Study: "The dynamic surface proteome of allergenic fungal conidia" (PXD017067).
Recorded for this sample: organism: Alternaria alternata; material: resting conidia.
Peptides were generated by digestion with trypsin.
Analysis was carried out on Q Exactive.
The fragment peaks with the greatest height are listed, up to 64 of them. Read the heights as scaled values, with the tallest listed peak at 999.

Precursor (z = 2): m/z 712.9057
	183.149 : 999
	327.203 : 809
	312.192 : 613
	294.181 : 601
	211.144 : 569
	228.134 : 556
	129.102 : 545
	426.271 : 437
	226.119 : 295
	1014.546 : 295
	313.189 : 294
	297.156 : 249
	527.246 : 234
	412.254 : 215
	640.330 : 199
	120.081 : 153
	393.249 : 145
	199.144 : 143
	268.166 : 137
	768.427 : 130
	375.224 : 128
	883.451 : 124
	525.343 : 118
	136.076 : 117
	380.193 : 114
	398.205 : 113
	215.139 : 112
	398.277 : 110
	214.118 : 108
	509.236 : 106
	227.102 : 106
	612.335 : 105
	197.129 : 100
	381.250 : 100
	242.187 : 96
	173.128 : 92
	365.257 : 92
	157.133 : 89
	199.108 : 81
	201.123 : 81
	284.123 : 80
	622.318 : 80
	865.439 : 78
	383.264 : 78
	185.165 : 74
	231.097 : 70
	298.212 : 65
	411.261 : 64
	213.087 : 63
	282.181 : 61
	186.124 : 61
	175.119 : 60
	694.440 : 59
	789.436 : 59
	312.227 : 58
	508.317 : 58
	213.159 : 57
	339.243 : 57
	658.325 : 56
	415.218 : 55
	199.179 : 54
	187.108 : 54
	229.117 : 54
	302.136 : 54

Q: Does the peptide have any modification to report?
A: No, nothing to report.

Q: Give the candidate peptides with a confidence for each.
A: PITVPQATELKDL (99%)

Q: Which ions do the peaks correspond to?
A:
ion	m/z
a2	183.149
b2	211.144
y2-18	229.117
ATE-18 internal	284.123
b3-18	294.181
PQA internal	297.156
ATE internal	302.136
b3	312.192
y3	375.224
a4	383.264
b4-18	393.249
PQAT internal	398.205
b4	411.261
ATEL internal	415.218
b5	508.317
PQATE internal	527.246
PQATEL internal	640.330
y7	789.436
y9	1014.546